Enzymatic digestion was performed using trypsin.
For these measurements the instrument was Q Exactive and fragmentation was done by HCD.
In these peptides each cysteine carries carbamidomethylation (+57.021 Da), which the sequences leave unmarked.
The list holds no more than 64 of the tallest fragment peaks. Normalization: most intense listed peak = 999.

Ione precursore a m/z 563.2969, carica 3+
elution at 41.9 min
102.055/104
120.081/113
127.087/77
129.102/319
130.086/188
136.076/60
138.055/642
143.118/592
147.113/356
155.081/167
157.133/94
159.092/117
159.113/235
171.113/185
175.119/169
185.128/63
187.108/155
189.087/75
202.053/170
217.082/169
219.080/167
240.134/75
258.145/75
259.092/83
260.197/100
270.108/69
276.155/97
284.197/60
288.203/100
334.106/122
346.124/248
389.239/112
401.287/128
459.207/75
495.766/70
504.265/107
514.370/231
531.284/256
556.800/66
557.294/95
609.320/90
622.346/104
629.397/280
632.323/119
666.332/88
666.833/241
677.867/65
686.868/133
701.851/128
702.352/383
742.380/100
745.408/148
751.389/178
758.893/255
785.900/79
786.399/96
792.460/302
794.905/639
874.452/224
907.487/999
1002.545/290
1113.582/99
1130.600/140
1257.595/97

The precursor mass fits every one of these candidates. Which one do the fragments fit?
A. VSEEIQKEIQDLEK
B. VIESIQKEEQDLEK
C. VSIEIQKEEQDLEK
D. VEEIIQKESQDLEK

(A)
The b and y ions that match come to 14 for A, 6 for B, 8 for C and 7 for D.

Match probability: 0.99
Identified fragments:
immonium E	102.055
y1-H2O	129.102
y1-NH3	130.086
y1	147.113
a2	159.113
b2	187.108
y2-H2O	258.145
y2	276.155
internal-SEE	346.124
y3	389.239
internal-SEEI	459.207
y4	504.265
y9-H2O++	556.800
parent-H2O+++	557.294
y10++	622.346
y5	632.323
y11-H2O++	677.867
y11++	686.868
y12-H2O++	742.380
y6	745.408
y12++	751.389
y13-H2O++	785.900
y13-NH3++	786.399
y13++	794.905
y7	874.452
y8	1002.545
y9-NH3	1113.582
y9	1130.600
Probable co-eluting peptide: AM[+15.9949]DYDLLLR (2+), giving y1 175.119, b2 219.080, y2 288.203, b3 334.106, y3 401.287, y4 514.370, y5 629.397, y6 792.460, y7 907.487